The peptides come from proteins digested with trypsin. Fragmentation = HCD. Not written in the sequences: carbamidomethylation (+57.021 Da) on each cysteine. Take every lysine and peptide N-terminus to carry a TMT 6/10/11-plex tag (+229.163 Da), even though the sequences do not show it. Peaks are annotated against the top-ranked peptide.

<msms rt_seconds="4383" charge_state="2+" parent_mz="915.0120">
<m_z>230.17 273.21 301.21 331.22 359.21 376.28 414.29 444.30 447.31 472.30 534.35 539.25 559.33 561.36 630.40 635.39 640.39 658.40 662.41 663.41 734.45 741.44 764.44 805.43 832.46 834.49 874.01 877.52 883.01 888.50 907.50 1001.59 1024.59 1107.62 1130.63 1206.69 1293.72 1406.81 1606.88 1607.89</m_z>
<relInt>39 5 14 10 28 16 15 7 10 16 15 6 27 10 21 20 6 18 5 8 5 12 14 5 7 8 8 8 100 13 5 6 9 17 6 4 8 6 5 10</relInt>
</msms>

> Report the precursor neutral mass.
1828.009 Da; that is (m/z − 1.00728) times 2.

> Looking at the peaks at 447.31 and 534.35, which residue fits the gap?
The gap amounts to 87.04; the matching residue is serine (S) at residue mass 87.03.

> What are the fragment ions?
y1 +K (376.28) | y2 +A (447.31) | y3 +S (534.35) | y4 +T (635.39) | y5 +E (764.44) | y6 +I (877.52) | y7 +F (1024.59) | b1 +E (359.21) | b2 +L (472.30) | b3 +S (559.33) | b4 +V (658.40) | b5 +M[Oxidation] (805.43) | y8-CH4SO (1107.62) | y9-CH4SO (1206.69) | y10-CH4SO (1293.72) | y11-CH4SO (1406.81) | b4-H2O (640.39) | b5-CH4SO (741.44) | b6-CH4SO (888.50) | b7-CH4SO (1001.59) | b8-CH4SO (1130.63) | a1 (331.22) | a2 (444.30) | a4 (630.40) | precursor-CH4SO²⁺ (883.01) | intact tag (230.17)

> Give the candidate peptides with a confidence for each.
* ELSVM[Oxidation]FIETSAK [almost certain, 99%]

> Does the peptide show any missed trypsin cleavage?
No site was missed.

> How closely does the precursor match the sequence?
The error is +2.0 ppm, given a calculated m/z of 915.0102.

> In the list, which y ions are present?
y1, y2, y3, y4, y5, y6 and y7.